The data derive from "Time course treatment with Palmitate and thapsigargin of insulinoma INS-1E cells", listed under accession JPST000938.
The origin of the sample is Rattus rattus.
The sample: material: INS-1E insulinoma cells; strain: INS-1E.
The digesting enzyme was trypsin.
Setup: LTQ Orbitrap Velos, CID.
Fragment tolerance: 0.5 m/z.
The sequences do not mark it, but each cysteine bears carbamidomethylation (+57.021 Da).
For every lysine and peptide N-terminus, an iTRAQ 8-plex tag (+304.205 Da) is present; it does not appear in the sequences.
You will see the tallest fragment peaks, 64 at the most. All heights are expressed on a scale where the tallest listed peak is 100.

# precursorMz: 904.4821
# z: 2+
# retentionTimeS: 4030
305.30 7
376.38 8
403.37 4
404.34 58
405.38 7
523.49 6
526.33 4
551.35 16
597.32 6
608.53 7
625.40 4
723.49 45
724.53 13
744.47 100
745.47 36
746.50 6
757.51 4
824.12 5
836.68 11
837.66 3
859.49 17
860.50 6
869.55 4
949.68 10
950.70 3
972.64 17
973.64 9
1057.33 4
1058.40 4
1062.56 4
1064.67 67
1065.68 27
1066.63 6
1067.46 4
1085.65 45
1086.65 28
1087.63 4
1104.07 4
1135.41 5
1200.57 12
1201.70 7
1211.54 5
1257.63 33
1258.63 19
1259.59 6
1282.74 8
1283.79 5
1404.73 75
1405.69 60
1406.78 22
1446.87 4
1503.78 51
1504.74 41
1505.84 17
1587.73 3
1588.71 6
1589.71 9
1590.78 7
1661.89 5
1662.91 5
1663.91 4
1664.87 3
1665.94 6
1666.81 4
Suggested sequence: VFGDILDFAYTSR
Assignment confidence: almost certain, 99%
Chemical formula: C77[13C]7H126N19[15N]O24
Calculated mass: 1806.9459 Da
Precursor error: +2.1 ppm
Share of listed intensity explained: 74%
Cleavages seen: 9 of 12
Protein: POZ (BTB) and AT hook containing zinc finger 1 (Patz1, A0A0G2K420)
Measured neutral mass: 1806.950 Da
Order not shown by the fragments: Y10-R13
Peak assignments:
m/z 526.33: y4+
m/z 597.32: y5+
m/z 744.47: y6+
m/z 859.49: y7+
m/z 972.64: y8+
m/z 1085.65: y9+
m/z 1200.57: y10+
m/z 1257.63: y11+
m/z 1404.73: y12+
m/z 404.34: b1+
m/z 551.35: b2+
m/z 608.53: b3+
m/z 723.49: b4+
m/z 836.68: b5+
m/z 949.68: b6+
m/z 1064.67: b7+
m/z 1282.74: b9+
m/z 376.38: a1+
m/z 523.49: a2+
m/z 405.38: b1+ M+1
m/z 724.53: b4+ M+1
m/z 745.47: y6+ M+1
m/z 837.66: b5+ M+1
m/z 860.50: y7+ M+1
m/z 950.70: b6+ M+1
m/z 973.64: y8+ M+1
m/z 1065.68: b7+ M+1
m/z 1086.65: y9+ M+1
m/z 1201.70: y10+ M+1
m/z 1258.63: y11+ M+1
m/z 1283.79: b9+ M+1
m/z 1405.69: y12+ M+1